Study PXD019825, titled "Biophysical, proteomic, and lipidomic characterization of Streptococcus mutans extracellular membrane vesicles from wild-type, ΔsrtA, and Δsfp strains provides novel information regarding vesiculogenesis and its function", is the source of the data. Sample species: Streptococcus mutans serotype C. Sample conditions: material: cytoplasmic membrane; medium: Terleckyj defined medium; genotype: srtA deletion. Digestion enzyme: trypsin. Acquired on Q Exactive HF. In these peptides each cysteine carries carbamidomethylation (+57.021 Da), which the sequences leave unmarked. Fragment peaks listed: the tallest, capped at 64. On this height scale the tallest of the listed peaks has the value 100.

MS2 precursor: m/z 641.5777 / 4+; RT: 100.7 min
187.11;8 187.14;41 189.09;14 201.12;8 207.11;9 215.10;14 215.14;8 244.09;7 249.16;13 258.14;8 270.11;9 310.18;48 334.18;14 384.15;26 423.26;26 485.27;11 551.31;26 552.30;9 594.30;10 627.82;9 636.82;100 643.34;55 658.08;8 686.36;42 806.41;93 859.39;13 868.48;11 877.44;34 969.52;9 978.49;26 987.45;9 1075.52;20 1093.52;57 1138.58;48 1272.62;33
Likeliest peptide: KWVHFGLTSTDVVDTAYGYLYK 99%
Modifications: none; Calculated mass: 2562.2795 Da; Error: +0.9 ppm; Observed mass: 2562.282 Da; Order not shown by the fragments: K1-V3, F5-L7, S9-D11, G18-Y19, Y21-K22
Annotation: 636.82 = b11++; 806.41 = y6; 1093.52 = y9; 643.34 = y5; 310.18 = y2; 686.36 = b12++; 187.14 = internal LT-CO; 877.44 = y7; 1272.62 = b11; 423.26 = y3; 551.31 = b4; 384.15 = internal YGY; 978.49 = y8; 1075.52 = y19++; 215.10 = internal DV; 189.09 = internal TS; 334.18 = internal GYL; 485.27 = b8++; 868.48 = b7; 969.52 = b8; 627.82 = b11-H2O++; 187.11 = internal DV-CO; 215.14 = internal LT